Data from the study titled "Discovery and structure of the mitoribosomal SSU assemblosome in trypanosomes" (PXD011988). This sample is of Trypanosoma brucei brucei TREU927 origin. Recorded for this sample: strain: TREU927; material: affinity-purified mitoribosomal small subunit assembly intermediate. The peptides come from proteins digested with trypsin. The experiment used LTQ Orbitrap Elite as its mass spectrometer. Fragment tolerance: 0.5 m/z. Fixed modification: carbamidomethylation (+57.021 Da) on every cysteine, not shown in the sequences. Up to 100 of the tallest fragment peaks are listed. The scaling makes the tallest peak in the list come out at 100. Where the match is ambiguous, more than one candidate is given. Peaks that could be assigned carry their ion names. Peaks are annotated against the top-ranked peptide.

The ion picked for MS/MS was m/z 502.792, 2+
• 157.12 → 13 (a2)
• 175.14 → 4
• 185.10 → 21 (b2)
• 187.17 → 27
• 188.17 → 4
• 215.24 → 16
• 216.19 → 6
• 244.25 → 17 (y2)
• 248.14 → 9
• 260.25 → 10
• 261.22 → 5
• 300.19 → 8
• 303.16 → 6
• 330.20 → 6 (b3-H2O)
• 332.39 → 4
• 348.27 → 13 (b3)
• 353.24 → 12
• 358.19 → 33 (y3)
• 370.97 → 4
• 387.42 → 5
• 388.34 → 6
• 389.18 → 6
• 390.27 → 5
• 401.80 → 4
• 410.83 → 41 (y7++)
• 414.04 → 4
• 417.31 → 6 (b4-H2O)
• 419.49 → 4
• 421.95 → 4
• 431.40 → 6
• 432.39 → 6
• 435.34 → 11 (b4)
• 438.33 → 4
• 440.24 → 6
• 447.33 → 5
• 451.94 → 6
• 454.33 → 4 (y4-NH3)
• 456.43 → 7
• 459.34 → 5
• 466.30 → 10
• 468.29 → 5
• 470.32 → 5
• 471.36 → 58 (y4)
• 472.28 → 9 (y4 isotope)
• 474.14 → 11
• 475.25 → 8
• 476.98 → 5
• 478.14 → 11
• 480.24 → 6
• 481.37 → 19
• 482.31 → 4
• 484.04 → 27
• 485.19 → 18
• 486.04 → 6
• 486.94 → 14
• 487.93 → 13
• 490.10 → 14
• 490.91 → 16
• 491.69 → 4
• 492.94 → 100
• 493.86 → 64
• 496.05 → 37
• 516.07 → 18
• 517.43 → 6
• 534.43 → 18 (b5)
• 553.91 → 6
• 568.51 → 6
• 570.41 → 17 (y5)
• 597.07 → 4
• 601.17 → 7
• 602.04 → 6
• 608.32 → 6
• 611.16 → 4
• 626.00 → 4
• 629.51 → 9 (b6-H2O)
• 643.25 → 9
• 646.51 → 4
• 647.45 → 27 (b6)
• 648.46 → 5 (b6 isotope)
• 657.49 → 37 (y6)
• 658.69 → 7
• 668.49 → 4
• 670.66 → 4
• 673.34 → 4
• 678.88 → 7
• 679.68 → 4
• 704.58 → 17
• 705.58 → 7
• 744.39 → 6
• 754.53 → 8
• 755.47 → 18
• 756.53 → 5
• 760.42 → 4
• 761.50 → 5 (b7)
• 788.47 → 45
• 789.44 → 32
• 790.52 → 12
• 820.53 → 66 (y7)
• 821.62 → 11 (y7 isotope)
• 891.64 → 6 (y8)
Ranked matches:
1. LAYSVLNPK | 0.99
Modifications: none
Share of listed intensity explained: 34%
Cleavages seen: 7 of 8
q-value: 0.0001
Protein match: Uncharacterized protein (Tb05.3C6.60, Q582F0)
Location: 358-366